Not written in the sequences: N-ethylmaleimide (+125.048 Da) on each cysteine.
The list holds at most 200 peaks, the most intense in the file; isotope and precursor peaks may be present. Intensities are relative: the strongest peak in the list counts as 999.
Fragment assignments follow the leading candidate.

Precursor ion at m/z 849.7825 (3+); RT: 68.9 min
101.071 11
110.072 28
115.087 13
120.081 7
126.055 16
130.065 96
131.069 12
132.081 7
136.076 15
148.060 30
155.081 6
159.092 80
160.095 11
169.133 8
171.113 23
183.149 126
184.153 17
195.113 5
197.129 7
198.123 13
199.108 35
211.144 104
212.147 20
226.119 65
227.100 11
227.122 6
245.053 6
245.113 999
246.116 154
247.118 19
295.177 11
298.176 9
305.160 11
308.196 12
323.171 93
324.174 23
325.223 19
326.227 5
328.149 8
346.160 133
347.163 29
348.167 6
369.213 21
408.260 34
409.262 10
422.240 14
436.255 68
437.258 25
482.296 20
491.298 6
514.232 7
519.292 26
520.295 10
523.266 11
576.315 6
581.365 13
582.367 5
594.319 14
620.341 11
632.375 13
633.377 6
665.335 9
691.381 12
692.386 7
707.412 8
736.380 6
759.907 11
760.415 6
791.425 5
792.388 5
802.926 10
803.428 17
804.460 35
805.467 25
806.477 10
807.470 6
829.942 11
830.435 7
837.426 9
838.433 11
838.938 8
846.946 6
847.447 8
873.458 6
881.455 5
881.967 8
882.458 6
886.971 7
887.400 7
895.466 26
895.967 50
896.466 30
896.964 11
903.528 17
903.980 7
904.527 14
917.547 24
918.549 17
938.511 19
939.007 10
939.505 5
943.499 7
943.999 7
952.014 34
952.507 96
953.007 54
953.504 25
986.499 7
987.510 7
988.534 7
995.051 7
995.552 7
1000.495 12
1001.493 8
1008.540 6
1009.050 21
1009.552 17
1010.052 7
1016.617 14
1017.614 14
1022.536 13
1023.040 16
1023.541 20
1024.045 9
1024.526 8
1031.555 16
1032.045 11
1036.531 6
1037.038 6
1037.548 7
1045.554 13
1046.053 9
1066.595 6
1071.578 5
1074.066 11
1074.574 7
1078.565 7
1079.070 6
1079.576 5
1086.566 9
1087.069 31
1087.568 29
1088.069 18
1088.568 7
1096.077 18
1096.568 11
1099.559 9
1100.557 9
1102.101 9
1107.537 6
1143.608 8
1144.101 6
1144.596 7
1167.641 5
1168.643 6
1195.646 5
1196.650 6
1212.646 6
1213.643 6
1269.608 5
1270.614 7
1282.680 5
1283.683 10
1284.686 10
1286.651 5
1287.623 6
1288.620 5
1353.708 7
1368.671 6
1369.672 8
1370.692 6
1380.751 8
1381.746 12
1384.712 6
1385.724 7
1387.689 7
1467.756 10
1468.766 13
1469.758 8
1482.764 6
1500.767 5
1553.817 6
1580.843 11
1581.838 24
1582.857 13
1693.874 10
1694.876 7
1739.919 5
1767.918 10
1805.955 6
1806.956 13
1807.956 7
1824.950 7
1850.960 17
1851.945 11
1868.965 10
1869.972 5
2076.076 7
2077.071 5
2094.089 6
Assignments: Imm-Q at 101.071 | Imm-H at 110.072 | Imm-Y at 136.076 | y1 at 148.060 | Imm-W at 159.092 | Imm-W isotope at 160.095 | internal-PV-CO at 169.133 | internal-TP-CO at 171.113 | a2 at 183.149 | a2 isotope at 184.153 | internal-PP at 195.113 | internal-PV at 197.129 | internal-PQ-CO at 198.123 | internal-TP at 199.108 | b2 at 211.144 | b2 isotope at 212.147 | internal-PQ at 226.119 | y2-H2O at 227.100 | internal-PQ isotope at 227.122 | y2 at 245.113 | y2 isotope at 246.116 | y2 2nd isotope at 247.118 | internal-PVT at 298.176 | b3 at 308.196 | internal-PPQ at 323.171 | internal-PPQ isotope at 324.174 | y3-H2O at 328.149 | y3 at 346.160 | y3 isotope at 347.163 | y3 2nd isotope at 348.167 | internal-PVTA at 369.213 | a4 at 408.260 | a4 isotope at 409.262 | internal-PQPV at 422.240 | b4 at 436.255 | b4 isotope at 437.258 | internal-PVTAI at 482.296 | y4-H2O at 514.232 | internal-PPQPV at 519.292 | internal-PPQPV isotope at 520.295 | internal-PVTAIV at 581.365 | internal-PVTAIV isotope at 582.367 | internal-PPQPVT at 620.341 | b6 at 632.375 | b6 isotope at 633.377 | b8 at 804.460 | b8 isotope at 805.467 | b8 2nd isotope at 806.477 | b9 at 917.547 | b9 isotope at 918.549 | b19-NH3²⁺ at 943.499 | b19-NH3²⁺ isotope at 943.999 | b19²⁺ at 952.014 | b20²⁺ at 1008.540 | b10 at 1016.617 | b10 isotope at 1017.614 | b22-NH3²⁺ at 1143.608 | b22-NH3²⁺ isotope at 1144.101 | b22-NH3²⁺ 2nd isotope at 1144.596
ID: LPPQPVTAIVYTAAAHSANLWTPE
Posterior probability: 0.90
Mods: none
Formula: C118H179N29O34
Precursor mass error: +3.4 ppm
Matched intensity: 61%
Source protein: Ferric enterobactin-binding periplasmic protein FepB (fepB, P0AEL6)
Taxon: Escherichia coli
Residues whose order the peaks leave open: L1-P2, P5-V6, T7-A8, Y11-N19

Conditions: Species of origin: Escherichia coli. Recorded for this sample: material: periplasmic proteins; medium: M9 medium; mixed: unlabeled and 15N-labeled cells; fraction: 7. Peptides were produced with trypsin as the protease. Data were collected with HCD fragmentation on Q Exactive.